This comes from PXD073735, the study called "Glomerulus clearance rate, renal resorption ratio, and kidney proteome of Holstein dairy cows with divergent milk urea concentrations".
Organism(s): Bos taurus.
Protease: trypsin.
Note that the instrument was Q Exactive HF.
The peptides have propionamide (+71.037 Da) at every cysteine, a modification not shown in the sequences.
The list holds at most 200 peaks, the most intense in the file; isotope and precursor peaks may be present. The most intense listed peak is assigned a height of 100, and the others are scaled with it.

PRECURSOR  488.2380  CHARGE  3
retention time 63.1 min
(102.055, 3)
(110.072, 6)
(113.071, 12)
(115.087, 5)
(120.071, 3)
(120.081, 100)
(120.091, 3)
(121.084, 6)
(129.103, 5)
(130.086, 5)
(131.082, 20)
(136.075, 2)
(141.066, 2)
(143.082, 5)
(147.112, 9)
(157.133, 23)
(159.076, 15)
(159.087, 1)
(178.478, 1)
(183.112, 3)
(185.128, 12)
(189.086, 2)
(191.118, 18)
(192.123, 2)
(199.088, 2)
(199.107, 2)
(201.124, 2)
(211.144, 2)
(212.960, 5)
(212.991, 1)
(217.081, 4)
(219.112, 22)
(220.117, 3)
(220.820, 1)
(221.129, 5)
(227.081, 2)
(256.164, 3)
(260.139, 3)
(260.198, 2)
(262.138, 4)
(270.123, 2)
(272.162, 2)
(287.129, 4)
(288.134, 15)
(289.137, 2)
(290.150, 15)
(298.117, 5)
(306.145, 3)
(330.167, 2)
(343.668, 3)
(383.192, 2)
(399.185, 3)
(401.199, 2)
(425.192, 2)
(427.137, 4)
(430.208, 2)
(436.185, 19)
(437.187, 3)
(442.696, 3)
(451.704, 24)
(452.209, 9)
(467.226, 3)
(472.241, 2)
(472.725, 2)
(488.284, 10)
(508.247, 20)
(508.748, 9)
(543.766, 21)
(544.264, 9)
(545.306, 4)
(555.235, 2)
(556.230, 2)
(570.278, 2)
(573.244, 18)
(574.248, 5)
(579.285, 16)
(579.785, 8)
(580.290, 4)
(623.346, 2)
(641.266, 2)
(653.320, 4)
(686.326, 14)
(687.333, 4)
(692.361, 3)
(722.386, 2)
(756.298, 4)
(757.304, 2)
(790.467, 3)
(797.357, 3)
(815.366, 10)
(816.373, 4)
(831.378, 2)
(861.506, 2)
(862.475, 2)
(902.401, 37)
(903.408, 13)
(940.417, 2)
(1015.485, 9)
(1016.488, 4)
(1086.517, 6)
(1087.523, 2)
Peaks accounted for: y1 +K = 147.11, y2 +D = 262.14, y3 +C = 436.19, y4 +H = 573.24, y4²⁺ = 287.13, y5 +L = 686.33, y5²⁺ = 343.67, y6 +E = 815.37, y7 +S = 902.40, y7²⁺ = 451.70, y8 +L = 1015.49, y8²⁺ = 508.25, y9 +A = 1086.52, y9²⁺ = 543.77, y10²⁺ +A = 579.29, b2 +GT = 159.08, b3 +F = 306.15, y1-H2O = 129.10, y1-NH3 = 130.09, y4-H2O = 555.24, y6-H2O = 797.36, y6-H2O²⁺ = 399.19, y7-H2O²⁺ = 442.70, y10-H2O²⁺ = 570.28, b2-H2O = 141.07, b3-H2O = 288.13, b5-H2O = 430.21, a2 = 131.08, int. AA-CO = 115.09, int. AA = 143.08, int. AL-CO = 157.13, int. LS-H2O = 183.11, int. AL = 185.13, int. SE-CO = 189.09, int. FA-CO = 191.12, int. LS = 201.12, int. SE = 217.08, int. FA = 219.11, int. AAL = 256.16, int. ALS = 272.16, int. FAA = 290.15, int. LSE = 330.17, int. ALSE = 401.20, int. LHC = 425.19, int. HCD = 427.14, int. SELH = 467.23, immonium E = 102.06, immonium H = 110.07, immonium F = 120.08, immonium F M+1 = 121.08, int. FA-CO M+1 = 192.12, int. FA M+1 = 220.12, b3-H2O M+1 = 289.14, y3 M+1 = 437.19, y7²⁺ M+1 = 452.21, y8²⁺ M+1 = 508.75, y9²⁺ M+1 = 544.26, y4 M+1 = 574.25, y10²⁺ M+1 = 579.79, y10²⁺ M+2 = 580.29, y5 M+1 = 687.33, y6 M+1 = 816.37, y7 M+1 = 903.41, y8 M+1 = 1016.49, y9 M+1 = 1087.52
Match: GTFAALSELHCDK
How sure: firm
Close rivals: n/a
Modifications: only the fixed ones; Matched intensity: 86%; Cleavages seen: 11 of 12; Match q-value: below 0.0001; Precursor neutral mass: 1461.692 Da; Order not shown by the fragments: G1-T2